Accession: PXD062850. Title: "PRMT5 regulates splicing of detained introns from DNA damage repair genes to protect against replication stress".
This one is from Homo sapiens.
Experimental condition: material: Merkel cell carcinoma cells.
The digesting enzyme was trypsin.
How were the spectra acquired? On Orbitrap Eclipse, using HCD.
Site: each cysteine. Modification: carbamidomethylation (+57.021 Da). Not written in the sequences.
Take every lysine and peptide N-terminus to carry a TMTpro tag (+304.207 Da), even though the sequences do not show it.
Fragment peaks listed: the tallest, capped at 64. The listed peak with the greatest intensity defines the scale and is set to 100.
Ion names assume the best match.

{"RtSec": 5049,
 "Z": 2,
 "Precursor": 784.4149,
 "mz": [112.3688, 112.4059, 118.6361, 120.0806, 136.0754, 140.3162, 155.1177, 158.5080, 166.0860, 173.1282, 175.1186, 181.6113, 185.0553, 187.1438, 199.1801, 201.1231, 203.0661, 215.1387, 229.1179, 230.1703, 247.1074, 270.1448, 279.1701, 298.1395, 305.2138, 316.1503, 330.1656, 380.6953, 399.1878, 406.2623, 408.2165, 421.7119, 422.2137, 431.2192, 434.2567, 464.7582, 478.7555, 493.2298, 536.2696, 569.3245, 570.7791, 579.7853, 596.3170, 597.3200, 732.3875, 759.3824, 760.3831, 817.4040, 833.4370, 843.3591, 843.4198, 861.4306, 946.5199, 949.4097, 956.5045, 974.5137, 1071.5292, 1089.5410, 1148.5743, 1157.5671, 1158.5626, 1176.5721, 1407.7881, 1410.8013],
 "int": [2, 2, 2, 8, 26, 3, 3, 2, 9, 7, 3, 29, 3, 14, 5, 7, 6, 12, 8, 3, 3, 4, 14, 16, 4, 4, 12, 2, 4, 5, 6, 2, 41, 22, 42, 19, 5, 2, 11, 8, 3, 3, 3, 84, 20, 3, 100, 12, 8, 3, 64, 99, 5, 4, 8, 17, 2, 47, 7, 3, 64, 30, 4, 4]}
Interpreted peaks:
y1 166.0860
y2 279.1701
b1 434.2567
b2 597.3200
b3 760.3831
b4 861.4306
b5 974.5137
b6 1089.5410
b7 1176.5721
b4-H2O 843.4198
b5-H2O 956.5045
b6-H2O 1071.5292
b7-H2O 1158.5626
a1 406.2623
a2 569.3245
a3 732.3875
a4 833.4370
a5 946.5199
a7 1148.5743
int(SI-CO) 173.1282
int(DS-H2O) 185.0553
int(TL-CO) 187.1438
int(SI) 201.1231
int(DS) 203.0661
int(TL) 215.1387
int(LD) 229.1179
int(LDS-H2O) 298.1395
int(LDS) 316.1503
int(TLD) 330.1656
int(YTLD) 493.2298
immonium F 120.0806
immonium Y 136.0754
intact tag 305.2138
First choice: EYYTLDSILF - 0.99
Bond coverage: 9 of 9
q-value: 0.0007
Protein: Parafibromin (CDC73, Q6P1J9)
Location: 53-62
Protein's organism: Homo sapiens
Precursor neutral mass: 1566.815 Da